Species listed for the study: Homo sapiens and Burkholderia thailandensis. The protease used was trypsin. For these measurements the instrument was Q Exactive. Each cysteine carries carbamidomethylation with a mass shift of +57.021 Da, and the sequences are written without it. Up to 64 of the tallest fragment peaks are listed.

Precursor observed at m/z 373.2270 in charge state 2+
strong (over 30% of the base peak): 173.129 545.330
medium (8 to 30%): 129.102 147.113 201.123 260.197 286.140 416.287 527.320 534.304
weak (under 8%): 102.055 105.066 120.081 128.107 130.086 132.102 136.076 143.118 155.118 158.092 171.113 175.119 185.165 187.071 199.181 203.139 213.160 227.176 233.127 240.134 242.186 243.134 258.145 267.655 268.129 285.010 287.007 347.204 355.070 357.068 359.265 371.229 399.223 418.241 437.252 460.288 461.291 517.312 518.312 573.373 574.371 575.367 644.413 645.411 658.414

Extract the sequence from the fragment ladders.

The uncharged mass of the precursor at m/z 373.2270 (2+) is 744.439 Da.

Reading the y ions from the C-terminus, with water plus a proton (19.018) as the start:
y1 147.113: +128.095 = K
y2 260.197: +113.084 = L/I
y3 359.265: +99.068 = V
y4 416.287: +57.022 = G
y5 545.330: +129.043 = E
y6 658.414: +113.084 = L/I
Step from the final y ion to the whole peptide (MH+): 87.03 = S

Peptide match SIEGVLK; calc. mass 744.438 Da. These steps cannot tell L from I.

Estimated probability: 99%
Matched peaks: immonium E at 102.055 | y1-H2O at 129.102 | y1-NH3 at 130.086 | y1 at 147.113 | a2 at 173.129 | VL-CO internal at 185.165 | EG internal at 187.071 | b2 at 201.123 | VL internal at 213.160 | y2-H2O at 242.186 | IE internal at 243.134 | y2 at 260.197 | EGV-H2O internal at 268.129 | EGV internal at 286.140 | y3 at 359.265 | IEGV internal at 399.223 | y4 at 416.287 | y5-H2O at 527.320 | y5 at 545.330 | y6 at 658.414